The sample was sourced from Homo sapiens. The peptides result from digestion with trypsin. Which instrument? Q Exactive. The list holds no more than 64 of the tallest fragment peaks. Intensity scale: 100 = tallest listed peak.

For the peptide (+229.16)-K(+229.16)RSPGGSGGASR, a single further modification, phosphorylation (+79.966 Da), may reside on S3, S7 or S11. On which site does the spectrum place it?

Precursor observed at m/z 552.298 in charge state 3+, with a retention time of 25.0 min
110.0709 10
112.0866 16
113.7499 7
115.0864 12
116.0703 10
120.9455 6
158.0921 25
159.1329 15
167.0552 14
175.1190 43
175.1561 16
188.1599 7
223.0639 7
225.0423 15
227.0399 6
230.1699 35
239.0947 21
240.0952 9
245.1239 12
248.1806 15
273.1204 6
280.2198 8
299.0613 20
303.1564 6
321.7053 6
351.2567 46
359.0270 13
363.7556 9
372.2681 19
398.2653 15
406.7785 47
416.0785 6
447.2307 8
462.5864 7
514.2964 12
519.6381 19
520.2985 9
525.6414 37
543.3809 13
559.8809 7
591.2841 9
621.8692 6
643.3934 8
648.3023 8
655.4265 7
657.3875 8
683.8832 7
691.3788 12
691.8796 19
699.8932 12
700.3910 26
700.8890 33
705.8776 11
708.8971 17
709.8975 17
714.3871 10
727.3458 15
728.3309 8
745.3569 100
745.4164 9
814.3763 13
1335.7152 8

Result: site S3, (+229.16)-K(+229.16)RS(+79.97)PGGSGGASR. A fit to y7 at 591.2841, y8 at 648.3023 and y9 at 745.3569 is obtained with S3 and not with S7. The signal assigned to y5 at 447.2307, y7 at 591.2841 and y9 at 745.3569 is compatible with S3 and not with S11.

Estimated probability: 0.99
Annotation:
112.0866: Imm-R-17
158.0921: y1-17
175.1190: y1
230.1699: whole tag
245.1239: y2-17
273.1204: int SGGA
363.7556: b2-17^2
372.2681: b2^2
406.7785: b3-98^2
447.2307: y5
519.6381: precursor-98^3
591.2841: y7
648.3023: y8
727.3458: y9-18
728.3309: y9-17
745.3569: y9
814.3763: y10-98